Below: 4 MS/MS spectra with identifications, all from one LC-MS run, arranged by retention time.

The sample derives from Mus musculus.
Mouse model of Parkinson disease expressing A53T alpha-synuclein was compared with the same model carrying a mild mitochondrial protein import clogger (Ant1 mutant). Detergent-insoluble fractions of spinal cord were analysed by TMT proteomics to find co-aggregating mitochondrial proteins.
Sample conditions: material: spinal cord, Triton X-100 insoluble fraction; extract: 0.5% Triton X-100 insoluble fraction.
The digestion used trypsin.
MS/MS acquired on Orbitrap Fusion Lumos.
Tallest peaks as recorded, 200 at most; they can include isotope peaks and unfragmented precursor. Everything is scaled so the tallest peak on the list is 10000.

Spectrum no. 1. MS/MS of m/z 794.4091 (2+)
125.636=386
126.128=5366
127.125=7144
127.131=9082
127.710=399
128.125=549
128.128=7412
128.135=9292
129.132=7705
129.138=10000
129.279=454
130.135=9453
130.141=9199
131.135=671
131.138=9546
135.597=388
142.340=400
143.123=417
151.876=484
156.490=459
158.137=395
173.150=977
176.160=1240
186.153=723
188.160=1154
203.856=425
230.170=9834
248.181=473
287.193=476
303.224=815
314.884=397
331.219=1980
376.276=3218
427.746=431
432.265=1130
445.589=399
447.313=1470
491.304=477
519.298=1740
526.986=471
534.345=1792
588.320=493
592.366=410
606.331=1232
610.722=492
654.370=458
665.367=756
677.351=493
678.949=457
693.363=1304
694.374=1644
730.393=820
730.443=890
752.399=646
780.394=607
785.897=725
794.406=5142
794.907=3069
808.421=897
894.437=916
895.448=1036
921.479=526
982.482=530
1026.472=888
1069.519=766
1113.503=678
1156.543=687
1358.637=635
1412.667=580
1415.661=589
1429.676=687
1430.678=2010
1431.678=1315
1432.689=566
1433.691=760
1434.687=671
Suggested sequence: (tmt)-TTSSSSNC(cam)SAK(tmt)
Estimated probability: 99%
PTMs: a TMT 6/10/11-plex tag on the N-terminus, carbamidomethylation on C8 and a TMT 6/10/11-plex tag on K11 | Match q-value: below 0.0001 | Taxon: Mus musculus | Order taken from the database: none
Labelled peaks: 376.276 = y1, 447.313 = y2, 534.345 = y3, 694.374 = y4, 808.421 = y5, 895.448 = y6, 982.482 = y7, 1069.519 = y8, 1156.543 = y9, 331.219 = b1, 432.265 = b2, 519.298 = b3, 606.331 = b4, 693.363 = b5, 780.394 = b6, 894.437 = b7, 677.351 = y4-NH3, 588.320 = b4-H2O, 303.224 = a1, 491.304 = a3, 665.367 = a5, 752.399 = a6, 785.897 = prec-NH3(2+), 794.406 = prec(2+), 230.170 = whole tag, 126.128 = reporter, 127.125 = reporter, 127.131 = reporter, 128.125 = reporter, 128.128 = reporter, 128.135 = reporter, 129.132 = reporter, 129.138 = reporter, 130.135 = reporter, 130.141 = reporter, 131.135 = reporter, 131.138 = reporter, 794.907 = prec(2+)+i

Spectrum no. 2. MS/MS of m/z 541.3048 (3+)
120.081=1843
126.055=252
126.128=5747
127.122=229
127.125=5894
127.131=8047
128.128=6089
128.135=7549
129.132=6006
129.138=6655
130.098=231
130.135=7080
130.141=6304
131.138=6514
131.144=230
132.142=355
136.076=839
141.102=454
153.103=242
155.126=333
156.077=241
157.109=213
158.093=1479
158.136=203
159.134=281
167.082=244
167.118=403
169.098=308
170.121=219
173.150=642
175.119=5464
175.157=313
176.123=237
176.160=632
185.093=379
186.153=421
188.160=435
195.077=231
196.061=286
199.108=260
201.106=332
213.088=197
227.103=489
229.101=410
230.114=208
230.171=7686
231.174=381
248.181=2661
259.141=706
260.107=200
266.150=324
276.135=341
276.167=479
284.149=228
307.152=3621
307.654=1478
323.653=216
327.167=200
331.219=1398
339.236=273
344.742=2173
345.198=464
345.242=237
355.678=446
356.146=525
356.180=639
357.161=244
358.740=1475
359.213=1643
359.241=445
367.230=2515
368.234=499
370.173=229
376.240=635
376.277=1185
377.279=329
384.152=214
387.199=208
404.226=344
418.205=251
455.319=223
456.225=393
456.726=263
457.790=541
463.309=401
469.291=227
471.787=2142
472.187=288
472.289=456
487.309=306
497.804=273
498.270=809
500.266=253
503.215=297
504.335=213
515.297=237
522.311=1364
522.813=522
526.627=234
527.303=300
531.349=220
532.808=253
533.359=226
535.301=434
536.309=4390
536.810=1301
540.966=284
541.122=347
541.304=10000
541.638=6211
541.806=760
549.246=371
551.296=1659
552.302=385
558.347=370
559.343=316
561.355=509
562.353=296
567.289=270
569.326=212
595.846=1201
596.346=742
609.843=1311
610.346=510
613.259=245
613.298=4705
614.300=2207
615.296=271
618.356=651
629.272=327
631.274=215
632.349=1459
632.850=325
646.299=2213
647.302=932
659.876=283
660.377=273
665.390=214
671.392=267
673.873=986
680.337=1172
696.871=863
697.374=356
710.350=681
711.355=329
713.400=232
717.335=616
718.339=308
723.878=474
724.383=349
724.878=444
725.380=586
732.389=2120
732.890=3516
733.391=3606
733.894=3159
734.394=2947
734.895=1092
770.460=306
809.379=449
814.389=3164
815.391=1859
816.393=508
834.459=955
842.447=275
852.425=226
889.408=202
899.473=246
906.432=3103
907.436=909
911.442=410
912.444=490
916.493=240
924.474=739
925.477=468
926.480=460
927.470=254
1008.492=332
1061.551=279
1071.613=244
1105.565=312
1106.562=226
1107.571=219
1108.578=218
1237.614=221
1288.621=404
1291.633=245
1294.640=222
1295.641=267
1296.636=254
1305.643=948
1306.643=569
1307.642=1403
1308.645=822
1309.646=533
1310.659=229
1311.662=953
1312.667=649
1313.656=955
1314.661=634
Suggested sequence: (tmt)-EK(tmt)PEEFQTR
Estimated probability: 99%
PTMs: a TMT 6/10/11-plex tag on the N-terminus and a TMT 6/10/11-plex tag on K2 | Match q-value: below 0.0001 | Taxon: Mus musculus | Order taken from the database: none
Labelled peaks: 175.119 = y1, 276.167 = y2, 404.226 = y3, 551.296 = y4, 680.337 = y5, 809.379 = y6, 906.432 = y7, 632.349 = y8(2+), 359.213 = b1, 358.740 = b2(2+), 471.787 = b4(2+), 1071.613 = b5, 536.309 = b5(2+), 609.843 = b6(2+), 673.873 = b7(2+), 157.109 = y1-H2O, 158.093 = y1-NH3, 259.141 = y2-NH3, 387.199 = y3-NH3, 889.408 = y7-NH3, 527.303 = b5-H2O(2+), 331.219 = a1, 535.301 = prec-H2O(3+), 541.304 = prec(3+), 356.146 = int. PEE, 503.215 = int. PEEF, 631.274 = int. PEEFQ, 713.400 = int. K(tmt)PEE, 120.081 = imm. F, 230.171 = whole tag, 126.128 = reporter, 127.122 = reporter, 127.125 = reporter, 127.131 = reporter, 128.128 = reporter, 128.135 = reporter, 129.132 = reporter, 129.138 = reporter, 130.135 = reporter, 130.141 = reporter, 131.138 = reporter, 131.144 = reporter, 132.142 = reporter+i, 176.123 = y1+i, 231.174 = whole tag+i, 359.241 = b2(2+)+i, 472.289 = b4(2+)+i, 536.810 = b5(2+)+i, 541.638 = prec(3+)+i, 552.302 = y4+i, 610.346 = b6(2+)+i, 632.850 = y8(2+)+i, 907.436 = y7+i
Further peaks fit a co-eluting peptide: (tmt)-HMDPPPAPMQDR/3 at m/z 540.93, with 418.205 = y3, 498.270 = b2, 549.246 = y4, 613.298 = b3, 646.299 = y5, 710.350 = b4, 717.335 = y6, 814.389 = y7, 911.442 = y8, 1008.492 = y9

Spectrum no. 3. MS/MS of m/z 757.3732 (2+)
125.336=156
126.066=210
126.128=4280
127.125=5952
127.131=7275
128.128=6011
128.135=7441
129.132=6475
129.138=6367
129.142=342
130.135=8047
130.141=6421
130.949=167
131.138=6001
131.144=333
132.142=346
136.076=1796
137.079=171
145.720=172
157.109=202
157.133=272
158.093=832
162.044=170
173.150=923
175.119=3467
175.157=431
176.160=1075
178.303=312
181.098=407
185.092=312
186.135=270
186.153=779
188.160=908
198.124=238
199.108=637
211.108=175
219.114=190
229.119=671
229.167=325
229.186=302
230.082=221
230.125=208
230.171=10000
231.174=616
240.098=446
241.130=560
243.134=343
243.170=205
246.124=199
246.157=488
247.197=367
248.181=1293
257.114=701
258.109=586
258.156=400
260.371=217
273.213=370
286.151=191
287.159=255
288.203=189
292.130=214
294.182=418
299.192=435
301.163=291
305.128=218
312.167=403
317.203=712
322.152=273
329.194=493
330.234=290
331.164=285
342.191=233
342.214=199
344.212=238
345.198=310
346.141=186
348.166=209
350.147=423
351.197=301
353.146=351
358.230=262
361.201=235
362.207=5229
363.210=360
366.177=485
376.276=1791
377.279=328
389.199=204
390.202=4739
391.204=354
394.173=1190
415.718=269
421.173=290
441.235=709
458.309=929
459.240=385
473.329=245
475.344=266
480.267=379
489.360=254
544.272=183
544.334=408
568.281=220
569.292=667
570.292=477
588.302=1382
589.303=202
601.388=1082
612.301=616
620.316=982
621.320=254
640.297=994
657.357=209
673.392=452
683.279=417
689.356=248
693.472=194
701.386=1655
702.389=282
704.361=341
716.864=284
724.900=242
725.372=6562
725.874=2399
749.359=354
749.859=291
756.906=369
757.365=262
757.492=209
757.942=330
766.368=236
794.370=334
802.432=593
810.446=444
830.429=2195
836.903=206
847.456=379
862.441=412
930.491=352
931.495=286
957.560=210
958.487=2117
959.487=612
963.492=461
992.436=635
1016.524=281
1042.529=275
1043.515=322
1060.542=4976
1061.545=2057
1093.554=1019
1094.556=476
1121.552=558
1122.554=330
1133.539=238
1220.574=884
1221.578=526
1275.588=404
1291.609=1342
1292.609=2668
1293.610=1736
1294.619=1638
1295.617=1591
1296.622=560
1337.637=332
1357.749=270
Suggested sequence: (tmt)-C(cam)PTLEQYAM(ox)R
Estimated probability: 99%
PTMs: a TMT 6/10/11-plex tag on the N-terminus, carbamidomethylation on C1 and oxidation on M9 | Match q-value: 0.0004 | Taxon: Mus musculus | Order taken from the database: P2-T3
Labelled peaks: 175.119 = y1, 322.152 = y2, 390.202 = b1, 588.302 = b3, 701.386 = b4, 830.429 = b5, 958.487 = b6, 1121.552 = b7, 157.109 = y1-H2O, 158.093 = y1-NH3, 258.156 = y2-CH4SO, 305.128 = y2-NH3, 329.194 = y3-CH4SO, 620.316 = y5-CH4SO, 749.359 = y6-CH4SO, 862.441 = y7-CH4SO, 963.492 = y8-CH4SO, 1060.542 = y9-CH4SO, 362.207 = a1, 673.392 = a4, 802.432 = a5, 930.491 = a6, 1093.554 = a7, 725.372 = prec-CH4SO(2+), 421.173 = int. EQY, 441.235 = int. PTLE, 569.292 = int. PTLEQ, 136.076 = imm. Y, 230.171 = whole tag, 126.128 = reporter, 127.125 = reporter, 127.131 = reporter, 128.128 = reporter, 128.135 = reporter, 129.132 = reporter, 129.138 = reporter, 129.142 = reporter, 130.135 = reporter, 130.141 = reporter, 131.138 = reporter, 131.144 = reporter, 132.142 = reporter+i, 137.079 = imm. Y+i, 231.174 = whole tag+i, 363.210 = a1+i, 391.204 = b1+i, 570.292 = int. PTLEQ+i, 589.303 = b3+i, 621.320 = y5-CH4SO+i, 702.389 = b4+i, 725.874 = prec-CH4SO(2+)+i, 931.495 = a6+i, 959.487 = b6+i, 1061.545 = y9-CH4SO+i, 1094.556 = a7+i, 1122.554 = b7+i

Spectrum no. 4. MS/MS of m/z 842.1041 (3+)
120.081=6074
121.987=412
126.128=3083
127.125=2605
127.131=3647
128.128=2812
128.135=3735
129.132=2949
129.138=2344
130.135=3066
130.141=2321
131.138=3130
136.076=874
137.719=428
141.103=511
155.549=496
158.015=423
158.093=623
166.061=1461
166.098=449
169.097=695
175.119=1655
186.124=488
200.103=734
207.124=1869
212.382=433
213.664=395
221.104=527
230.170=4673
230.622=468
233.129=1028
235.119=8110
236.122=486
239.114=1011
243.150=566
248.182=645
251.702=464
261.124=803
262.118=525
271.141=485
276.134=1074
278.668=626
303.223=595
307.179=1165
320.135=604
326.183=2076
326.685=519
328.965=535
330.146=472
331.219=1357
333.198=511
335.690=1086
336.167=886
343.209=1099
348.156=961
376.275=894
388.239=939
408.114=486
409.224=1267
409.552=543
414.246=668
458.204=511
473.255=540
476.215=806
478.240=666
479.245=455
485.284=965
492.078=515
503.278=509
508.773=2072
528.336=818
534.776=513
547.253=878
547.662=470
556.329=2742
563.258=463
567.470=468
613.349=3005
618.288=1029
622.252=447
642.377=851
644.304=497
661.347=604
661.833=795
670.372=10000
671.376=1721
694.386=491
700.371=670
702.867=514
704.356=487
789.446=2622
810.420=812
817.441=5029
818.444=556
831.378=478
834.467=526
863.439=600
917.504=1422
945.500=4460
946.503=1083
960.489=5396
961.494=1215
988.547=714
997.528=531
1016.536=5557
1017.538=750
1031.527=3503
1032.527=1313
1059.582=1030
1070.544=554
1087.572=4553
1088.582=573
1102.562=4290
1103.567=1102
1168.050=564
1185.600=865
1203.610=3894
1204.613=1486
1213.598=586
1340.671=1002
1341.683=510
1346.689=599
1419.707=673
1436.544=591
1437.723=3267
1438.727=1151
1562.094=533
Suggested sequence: (tmt)-TGPAGGFQAAPHTAAPYSQAAPAR
Estimated probability: 98%
PTMs: a TMT 6/10/11-plex tag on the N-terminus | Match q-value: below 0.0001 | Taxon: Mus musculus | Order taken from the database: P3-A4, S18-A20, P22-A23
Labelled peaks: 175.119 = y1, 343.209 = y3, 414.246 = y4, 700.371 = y7, 863.439 = y8, 960.489 = y9, 1031.527 = y10, 1102.562 = y11, 1203.610 = y12, 1340.671 = y13, 1437.723 = y14, 331.219 = b1, 388.239 = b2, 556.329 = b4, 613.349 = b5, 670.372 = b6, 817.441 = b7, 945.500 = b8, 1016.536 = b9, 1087.572 = b10, 661.347 = b12(2+), 158.093 = y1-NH3, 326.183 = y3-NH3, 1185.600 = y12-H2O, 661.833 = y13-H2O(2+), 1419.707 = y14-H2O, 1070.544 = b10-NH3, 702.867 = b13-H2O(2+), 303.223 = a1, 528.336 = a4, 642.377 = a6, 789.446 = a7, 917.504 = a8, 988.547 = a9, 1059.582 = a10, 141.103 = int. PA-CO, 169.097 = int. PA, 200.103 = int. QA, 207.124 = int. PH-CO, 221.104 = int. HT-H2O, 233.129 = int. PY-CO, 235.119 = int. PH, 239.114 = int. HT, 261.124 = int. PY, 262.118 = int. GGF, 271.141 = int. QAA, 276.134 = int. FQ, 330.146 = int. PYS-H2O, 336.167 = int. PHT, 348.156 = int. PYS, 476.215 = int. PYSQ, 478.240 = int. PHTAA, 547.253 = int. PYSQA, 618.288 = int. PYSQAA, 120.081 = imm. F, 136.076 = imm. Y, 230.170 = whole tag, 126.128 = reporter, 127.125 = reporter, 127.131 = reporter, 128.128 = reporter, 128.135 = reporter, 129.132 = reporter, 129.138 = reporter, 130.135 = reporter, 130.141 = reporter, 131.138 = reporter, 236.122 = int. PH+i, 671.376 = b6+i, 818.444 = b7+i, 946.503 = b8+i, 961.494 = y9+i, 1017.538 = b9+i, 1032.527 = y10+i, 1088.582 = b10+i, 1103.567 = y11+i, 1204.613 = y12+i, 1341.683 = y13+i, 1438.727 = y14+i